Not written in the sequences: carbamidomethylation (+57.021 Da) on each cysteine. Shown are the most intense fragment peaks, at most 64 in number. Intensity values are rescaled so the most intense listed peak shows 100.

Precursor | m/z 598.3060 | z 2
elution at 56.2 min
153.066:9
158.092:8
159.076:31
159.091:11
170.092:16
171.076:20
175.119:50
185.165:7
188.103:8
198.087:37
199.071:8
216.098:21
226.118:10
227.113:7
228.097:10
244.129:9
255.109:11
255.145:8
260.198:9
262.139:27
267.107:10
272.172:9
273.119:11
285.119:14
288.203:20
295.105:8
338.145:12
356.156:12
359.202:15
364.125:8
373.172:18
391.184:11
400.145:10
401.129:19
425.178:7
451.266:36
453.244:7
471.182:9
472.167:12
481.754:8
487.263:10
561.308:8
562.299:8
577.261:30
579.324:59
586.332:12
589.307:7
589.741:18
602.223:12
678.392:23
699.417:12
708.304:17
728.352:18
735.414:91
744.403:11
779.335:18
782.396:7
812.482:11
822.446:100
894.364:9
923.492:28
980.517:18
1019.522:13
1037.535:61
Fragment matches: 175.119 y1 +R | 288.203 y2 +L | 451.266 y3 +Y | 579.324 y4 +Q | 678.392 y5 +V | 735.414 y6 +G | 822.446 y7 +S | 923.492 y8 +T | 980.517 y9 +G | 1037.535 y10 +G | 159.076 b2 +GT | 216.098 b3 +G | 273.119 b4 +G | 158.092 y1-NH3 | 562.299 y4-NH3 | 453.244 y8-H2O(2+) | 481.754 y9-H2O(2+) | 1019.522 y10-H2O | 198.087 b3-H2O | 255.109 b4-H2O | 356.156 b5-H2O | 188.103 a3 | 589.307 precursor-H2O(2+) | 226.118 internal SGV-H2O | 244.129 internal SGV
Candidates:
#1 GTGGTSGVQYLR (secure, 99%)
Modifications: none | Mass error: -1.5 ppm | Explained intensity: 59% | Bond coverage: 10 of 11 | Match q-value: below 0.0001 | Source protein: Tryptophan 2,3-dioxygenase (kynA, Q5LKH2) | Species: Ruegeria pomeroyi
Likely co-fragmented peptide: NEHKPGNMSVLVQSPR [z=3] - 272.172 y2 | 359.202 y3 | 487.263 y4 | 586.332 y5 | 699.417 y6

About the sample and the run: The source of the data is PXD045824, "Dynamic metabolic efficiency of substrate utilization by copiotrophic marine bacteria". Species in the dataset: Alteromonas macleodii and Ruegeria pomeroyi DSS-3. Recorded for this sample: strain: DSS-3; material: cells; medium: acetate. Cleavage enzyme: trypsin. Spectra were acquired on Orbitrap Fusion.